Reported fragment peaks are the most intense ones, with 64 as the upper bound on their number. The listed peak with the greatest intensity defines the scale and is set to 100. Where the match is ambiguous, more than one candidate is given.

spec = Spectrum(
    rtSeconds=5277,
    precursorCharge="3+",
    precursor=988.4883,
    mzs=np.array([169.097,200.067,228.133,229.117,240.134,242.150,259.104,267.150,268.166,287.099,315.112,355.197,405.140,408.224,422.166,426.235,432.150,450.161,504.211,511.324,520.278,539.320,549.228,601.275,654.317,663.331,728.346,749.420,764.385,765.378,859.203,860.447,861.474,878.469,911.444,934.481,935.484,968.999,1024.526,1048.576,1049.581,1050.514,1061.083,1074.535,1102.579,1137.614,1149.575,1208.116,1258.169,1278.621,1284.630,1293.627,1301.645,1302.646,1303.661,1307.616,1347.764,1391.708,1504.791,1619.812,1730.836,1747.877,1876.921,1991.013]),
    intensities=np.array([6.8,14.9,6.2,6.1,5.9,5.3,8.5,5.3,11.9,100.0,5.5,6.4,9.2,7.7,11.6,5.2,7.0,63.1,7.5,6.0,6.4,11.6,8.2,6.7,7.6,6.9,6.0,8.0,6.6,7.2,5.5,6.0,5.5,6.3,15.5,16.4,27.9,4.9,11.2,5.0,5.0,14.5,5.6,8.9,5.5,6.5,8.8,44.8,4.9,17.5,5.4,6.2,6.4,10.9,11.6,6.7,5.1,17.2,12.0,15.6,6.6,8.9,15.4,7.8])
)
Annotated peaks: 169.097 (int PA), 229.117 (int DI), 259.104 (a2), 268.166 (int VPA), 287.099 (b2), 355.197 (int PAVS), 422.166 (a3), 426.235 (int PAVSA), 432.150 (b3-H2O), 450.161 (b3), 520.278 (y4), 539.320 (int PAVSAL), 549.228 (b4), 749.420 (y6), 935.484 (y8), 1050.514 (y9), 1074.535 (y19++), 1149.575 (y10), 1208.116 (y22++), 1278.621 (y11), 1391.708 (y12), 1504.791 (y13), 1619.812 (y14), 1730.836 (y15-NH3), 1747.877 (y15), 1876.921 (y16)
Suggested sequence: [Carbamidomethyl]-DNYVPAVSALEQDIIEVDADTKEMLK
Match confidence: leaning, 70%
Other contenders: something unlisted (doubtful, 30%)

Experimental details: In terms of species, the sample is from Drosophila melanogaster. Experimental condition: material: ovary; genotype: transgenic Zucchini-TurboID; treatment: bait: Zucchini-TurboID; extract: streptavidin-enriched biotinylated peptides. Enzyme: trypsin. Which instrument and fragmentation? Orbitrap Eclipse and HCD.